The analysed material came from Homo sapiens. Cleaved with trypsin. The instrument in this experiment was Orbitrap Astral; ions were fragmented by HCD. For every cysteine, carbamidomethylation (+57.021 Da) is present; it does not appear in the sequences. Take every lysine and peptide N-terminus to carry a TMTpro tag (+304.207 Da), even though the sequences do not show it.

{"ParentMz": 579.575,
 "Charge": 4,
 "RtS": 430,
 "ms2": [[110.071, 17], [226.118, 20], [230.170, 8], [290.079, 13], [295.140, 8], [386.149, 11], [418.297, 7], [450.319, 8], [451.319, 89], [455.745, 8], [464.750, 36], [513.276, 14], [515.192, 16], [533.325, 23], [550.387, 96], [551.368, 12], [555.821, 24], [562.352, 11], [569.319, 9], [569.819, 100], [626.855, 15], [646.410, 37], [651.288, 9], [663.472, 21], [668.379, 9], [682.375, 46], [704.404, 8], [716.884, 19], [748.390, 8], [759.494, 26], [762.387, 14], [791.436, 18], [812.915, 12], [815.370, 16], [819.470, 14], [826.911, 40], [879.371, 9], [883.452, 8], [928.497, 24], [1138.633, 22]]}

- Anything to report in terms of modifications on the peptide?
  None to report.

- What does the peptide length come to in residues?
  Residue count: 15.

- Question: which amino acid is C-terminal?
  Lysine (K)

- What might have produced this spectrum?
  GVGWSHPLPQCEIVK
Conf.: very high

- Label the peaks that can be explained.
  y1 = 451.32; y2 = 550.39; y3 = 663.47; b4 = 704.40; b5 = 791.44; b6 = 928.50; b6++ = 464.75; b7++ = 513.28; b8 = 1138.63; b8++ = 569.82; b10++ = 682.38; b11++ = 762.39; b12++ = 826.91; b13++ = 883.45; b6-H2O++ = 455.75; internal PQ = 226.12; internal CE = 290.08; internal PQC = 386.15; internal PQCE = 515.19; imm(H) = 110.07

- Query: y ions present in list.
  y1, y2 and y3.

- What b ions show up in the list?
  b4, b5, b6, b7, b8, b10, b11, b12 and b13.

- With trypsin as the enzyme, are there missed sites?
  No, none.

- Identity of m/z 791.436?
  The ion observed at m/z 791.436 is b5. It represents the first 5 residues (GVGWS), charge 1+.